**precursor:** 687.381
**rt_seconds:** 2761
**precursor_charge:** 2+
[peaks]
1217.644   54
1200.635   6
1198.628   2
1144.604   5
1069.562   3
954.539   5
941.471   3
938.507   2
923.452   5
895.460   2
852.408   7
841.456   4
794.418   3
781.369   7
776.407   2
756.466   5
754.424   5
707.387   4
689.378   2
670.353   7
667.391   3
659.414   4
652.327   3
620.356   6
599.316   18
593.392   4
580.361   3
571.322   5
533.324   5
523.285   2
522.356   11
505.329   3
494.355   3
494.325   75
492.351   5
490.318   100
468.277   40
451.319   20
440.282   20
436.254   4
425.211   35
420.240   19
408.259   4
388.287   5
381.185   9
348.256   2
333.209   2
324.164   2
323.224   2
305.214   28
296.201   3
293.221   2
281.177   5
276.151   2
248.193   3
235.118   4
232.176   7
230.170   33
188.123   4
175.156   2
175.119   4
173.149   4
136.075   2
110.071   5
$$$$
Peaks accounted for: 305.21 [intact tag], 408.26 [a1], 436.25 [b1], 451.32 [y1], 505.33 [y2-NH3], 522.36 [y2], 523.29 [b2], 593.39 [y3], 652.33 [b3], 781.37 [b4], 852.41 [b5], 923.45 [b6], 938.51 [y6]
Peptide: (tmtpro)-MSEEAAK(tmtpro)
Probability correct: 90%
Not ruled out: none found
Monoisotopic mass: 1372.7517 Da; Matched intensity: 15%; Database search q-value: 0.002; Residues whose order the peaks leave open: none
Further peaks fit a co-eluting peptide: (tmtpro)-DLSSSEK(tmtpro) (2+), giving 533.32 [b2], 580.36 [y2], 620.36 [b3], 667.39 [y3], 707.39 [b4], 754.42 [y4], 794.42 [b5], 841.46 [y5], 954.54 [y6]

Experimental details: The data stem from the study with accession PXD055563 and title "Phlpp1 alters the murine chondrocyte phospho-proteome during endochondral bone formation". The sample comes from Mus musculus. Sample details: material: chondrocytes; extract: total protein (unenriched); fraction: 11. Protease: trypsin. Source instrument: Orbitrap Fusion Lumos.